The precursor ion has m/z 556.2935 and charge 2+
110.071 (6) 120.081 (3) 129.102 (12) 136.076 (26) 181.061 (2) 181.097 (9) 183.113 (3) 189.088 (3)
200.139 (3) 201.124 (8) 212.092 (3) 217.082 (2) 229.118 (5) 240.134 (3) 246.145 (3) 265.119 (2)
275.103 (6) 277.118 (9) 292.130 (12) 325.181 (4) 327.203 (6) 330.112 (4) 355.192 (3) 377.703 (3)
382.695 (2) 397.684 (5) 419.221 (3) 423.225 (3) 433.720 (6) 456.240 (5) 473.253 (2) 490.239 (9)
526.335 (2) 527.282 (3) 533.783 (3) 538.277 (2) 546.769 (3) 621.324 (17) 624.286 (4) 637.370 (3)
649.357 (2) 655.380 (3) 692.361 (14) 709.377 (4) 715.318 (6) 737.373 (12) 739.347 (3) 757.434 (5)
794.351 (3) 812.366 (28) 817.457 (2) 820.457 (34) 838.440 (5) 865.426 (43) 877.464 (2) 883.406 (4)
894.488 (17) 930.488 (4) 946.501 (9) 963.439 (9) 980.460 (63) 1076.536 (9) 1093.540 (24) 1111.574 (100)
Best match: YQKAPTKEF (confidence 99%)
Modifications: none | Calculated monoisotopic mass: 1110.5710 Da | Mass error: +1.3 ppm | Matched intensity: 39%
Ions assigned: 423.23 (y3), 621.32 (y5), 692.36 (y6), 820.46 (y7), 292.13 (b2), 817.46 (b7), 946.50 (b8), 277.12 (y2-H2O), 275.10 (b2-NH3), 473.25 (b4-H2O), 1111.57 (parent), 327.20 (internal-PTK), 120.08 (immonium F), 136.08 (immonium Y)
Likely interfering peptide: SEHRNLQNL, charge 2, m/z 555.79; its peaks: 217.08 (b2), 246.15 (y2), 624.29 (b5), 737.37 (b6), 757.43 (y6), 865.43 (b7), 894.49 (y7)

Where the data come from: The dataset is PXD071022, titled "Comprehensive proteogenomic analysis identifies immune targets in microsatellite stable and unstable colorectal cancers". organism=Homo sapiens. HLA class I immunopeptidomics of primary colorectal tumours was combined with matched RNA-seq. The aim was to find tumour-associated and aberrantly expressed tumour-specific antigens, and to test whether microsatellite-stable tumours are antigen poor compared with microsatellite-unstable ones. Each tumour gave one immunoprecipitation, injected twice. Frozen tumour tissue was homogenised and lysed in CHAPS. MHC I complexes were immunoprecipitated with W6/32, eluted with acid and peptides desalted on C18 stage tips. Runs used a nanoLC Aurora 25 cm C18 column with a 106 min gradient on an Orbitrap Ascend in DDA mode. A protease was not used on the sample before the peptides were measured. Data were collected on Orbitrap Ascend.